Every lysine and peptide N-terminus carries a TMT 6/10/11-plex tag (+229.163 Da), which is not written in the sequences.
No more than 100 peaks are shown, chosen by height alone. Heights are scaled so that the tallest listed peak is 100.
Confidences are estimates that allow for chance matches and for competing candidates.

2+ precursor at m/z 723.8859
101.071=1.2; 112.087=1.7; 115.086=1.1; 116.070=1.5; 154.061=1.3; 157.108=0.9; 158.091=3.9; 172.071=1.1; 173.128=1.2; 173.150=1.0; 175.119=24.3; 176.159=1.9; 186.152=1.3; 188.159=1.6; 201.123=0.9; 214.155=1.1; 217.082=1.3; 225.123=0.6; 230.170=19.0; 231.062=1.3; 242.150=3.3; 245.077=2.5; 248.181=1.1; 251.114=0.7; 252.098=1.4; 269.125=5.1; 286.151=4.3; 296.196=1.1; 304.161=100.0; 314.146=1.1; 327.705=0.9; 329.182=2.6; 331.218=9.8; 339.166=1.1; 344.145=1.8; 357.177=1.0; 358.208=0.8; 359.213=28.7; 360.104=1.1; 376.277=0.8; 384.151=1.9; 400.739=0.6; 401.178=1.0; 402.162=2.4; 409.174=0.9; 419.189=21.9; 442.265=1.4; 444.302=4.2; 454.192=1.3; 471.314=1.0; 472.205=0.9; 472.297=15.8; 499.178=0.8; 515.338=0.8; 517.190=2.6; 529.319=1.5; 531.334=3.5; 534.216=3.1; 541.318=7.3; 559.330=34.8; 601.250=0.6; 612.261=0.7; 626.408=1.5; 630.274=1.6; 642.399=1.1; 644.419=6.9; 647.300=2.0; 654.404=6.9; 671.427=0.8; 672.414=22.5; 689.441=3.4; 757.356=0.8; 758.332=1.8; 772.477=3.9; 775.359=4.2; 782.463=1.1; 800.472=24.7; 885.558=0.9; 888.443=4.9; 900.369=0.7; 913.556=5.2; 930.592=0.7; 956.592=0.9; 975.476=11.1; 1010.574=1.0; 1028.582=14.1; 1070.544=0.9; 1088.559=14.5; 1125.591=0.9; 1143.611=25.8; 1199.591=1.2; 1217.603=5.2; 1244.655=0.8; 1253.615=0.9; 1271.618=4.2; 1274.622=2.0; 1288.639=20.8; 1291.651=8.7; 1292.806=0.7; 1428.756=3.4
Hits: {"ELSIQIDDER": "firm, 99%"}
Theoretical neutral mass: 1445.7565 Da
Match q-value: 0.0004
Protein's organism: Canis lupus
Measured neutral mass: 1445.757 Da
Order not shown by the fragments: none
Assigned peaks: 304.161 -> y2 | 559.330 -> b3 | 359.213 -> b1 | 1143.611 -> b8 | 800.472 -> b5 | 175.119 -> y1 | 672.414 -> b4 | 419.189 -> y3 | 230.170 -> whole tag | 472.297 -> b2 | 1088.559 -> y9 | 1028.582 -> b7 | 975.476 -> y8 | 331.218 -> a1 | 541.318 -> b3-H2O | 644.419 -> a4 | 654.404 -> b4-H2O | 913.556 -> b6 | 888.443 -> y7 | 286.151 -> y2-H2O | 775.359 -> y6 | 444.302 -> a2 | 772.477 -> a5 | 158.091 -> y1-NH3 | 531.334 -> a3 | 242.150 -> int. IQ | 534.216 -> y4 | 517.190 -> y4-NH3 | 329.182 -> int. SIQ | 245.077 -> int. DE | 402.162 -> y3-NH3 | 647.300 -> y5 | 344.145 -> int. IDD | 758.332 -> y6-NH3 | 112.087 -> imm R-NH3 | 630.274 -> y5-NH3 | 442.265 -> int. LSIQ | 231.062 -> int. DD | 217.082 -> int. DE-CO | 173.128 -> int. LS-CO | 101.071 -> imm Q | 360.104 -> int. DDE | 214.155 -> int. IQ-CO | 782.463 -> b5-H2O | 1010.574 -> b7-H2O | 401.178 -> y3-H2O | 357.177 -> int. QID | 885.558 -> a6 | 201.123 -> int. LS | 1070.544 -> y9-H2O | 472.205 -> int. QIDD | 1125.591 -> b8-H2O | 157.108 -> y1-H2O

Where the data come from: The sample analysed here came from Canis lupus familiaris. Protease used: trypsin. Instrument of acquisition: Orbitrap Fusion Lumos.